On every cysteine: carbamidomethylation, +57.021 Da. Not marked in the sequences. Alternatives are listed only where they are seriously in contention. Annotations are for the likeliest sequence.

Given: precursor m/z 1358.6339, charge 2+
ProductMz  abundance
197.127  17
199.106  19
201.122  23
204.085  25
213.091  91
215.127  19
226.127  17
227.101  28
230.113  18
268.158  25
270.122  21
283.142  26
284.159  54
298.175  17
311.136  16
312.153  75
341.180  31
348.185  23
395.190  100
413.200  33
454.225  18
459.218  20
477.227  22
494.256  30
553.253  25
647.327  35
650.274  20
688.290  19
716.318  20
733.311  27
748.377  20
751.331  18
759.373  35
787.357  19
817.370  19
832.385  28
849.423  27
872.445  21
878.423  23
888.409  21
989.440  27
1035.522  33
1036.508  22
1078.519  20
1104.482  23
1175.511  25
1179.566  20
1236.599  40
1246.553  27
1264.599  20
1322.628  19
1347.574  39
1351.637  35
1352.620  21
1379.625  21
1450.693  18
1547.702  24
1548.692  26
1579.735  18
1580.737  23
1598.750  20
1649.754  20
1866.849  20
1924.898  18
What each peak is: {"311.136": "a_2", "312.153": "int. PDV", "348.185": "y_3", "413.200": "int. PDVT", "459.218": "y_4-H2O", "477.227": "y_4", "647.327": "y_6", "650.274": "b_5", "733.311": "b_6-H2O", "748.377": "y_7", "751.331": "b_6", "832.385": "b_7-H2O", "849.423": "y_8", "1078.519": "y_10", "1179.566": "y_11", "1236.599": "y_12", "1351.637": "y_13", "1450.693": "y_14", "1579.735": "y_15", "1580.737": "y_15 isotope", "1866.849": "y_17"}
Peptide candidates:
* [Formyl]-YFPDVTVTWEVDGTTQTTGIENSK 25%
* YFPDVT[Formyl]VTWEVDGTTQTTGIENSK 5%
Localization is not certain.
Neutral mass: 2715.253 Da

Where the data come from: Organism of origin: Mus musculus. Sample details: extract: anti-Kv1.2 immunoprecipitate (CHAPS-solubilised). Proteolysis was carried out with trypsin. The measurements were made on Q Exactive.